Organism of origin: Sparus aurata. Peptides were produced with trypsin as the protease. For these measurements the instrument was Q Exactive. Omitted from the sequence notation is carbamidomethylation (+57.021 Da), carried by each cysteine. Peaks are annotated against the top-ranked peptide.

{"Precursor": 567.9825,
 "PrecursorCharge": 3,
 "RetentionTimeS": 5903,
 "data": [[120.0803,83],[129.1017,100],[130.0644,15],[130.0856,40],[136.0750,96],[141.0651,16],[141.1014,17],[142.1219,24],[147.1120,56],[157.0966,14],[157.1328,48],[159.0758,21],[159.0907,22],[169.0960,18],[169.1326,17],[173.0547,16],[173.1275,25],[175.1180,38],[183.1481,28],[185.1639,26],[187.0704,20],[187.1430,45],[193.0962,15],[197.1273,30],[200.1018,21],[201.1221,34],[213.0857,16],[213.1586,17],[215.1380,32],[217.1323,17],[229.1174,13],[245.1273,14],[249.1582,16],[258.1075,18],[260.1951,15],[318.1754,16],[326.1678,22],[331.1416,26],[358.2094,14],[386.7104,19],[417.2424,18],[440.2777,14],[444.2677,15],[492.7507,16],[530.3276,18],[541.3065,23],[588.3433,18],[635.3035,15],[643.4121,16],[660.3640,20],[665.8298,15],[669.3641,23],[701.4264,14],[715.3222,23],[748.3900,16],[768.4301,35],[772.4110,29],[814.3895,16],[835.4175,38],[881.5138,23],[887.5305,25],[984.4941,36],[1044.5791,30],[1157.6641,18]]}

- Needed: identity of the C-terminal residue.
  Residue: lysine (K).

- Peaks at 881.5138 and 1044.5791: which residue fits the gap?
  Measured gap 163.0653 versus residue mass 163.0633: a match to tyrosine (Y).

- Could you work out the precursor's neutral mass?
  Multiplying (m/z − 1.00728) by 3 gives a neutral mass of 1700.926 Da.

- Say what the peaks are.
  y1: 147.1120
y5: 541.3065
y6: 669.3641
y7: 768.4301
y8: 881.5138
y9: 1044.5791
y10: 1157.6641
b2: 215.1380
y1-H2O: 129.1017
y1-NH3: 130.0856
b2-H2O: 197.1273
a2: 187.1430
int. MAQ: 331.1416
Y immonium: 136.0750

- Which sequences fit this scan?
  LTMAQLYLVQGHVTK (prob. 99%)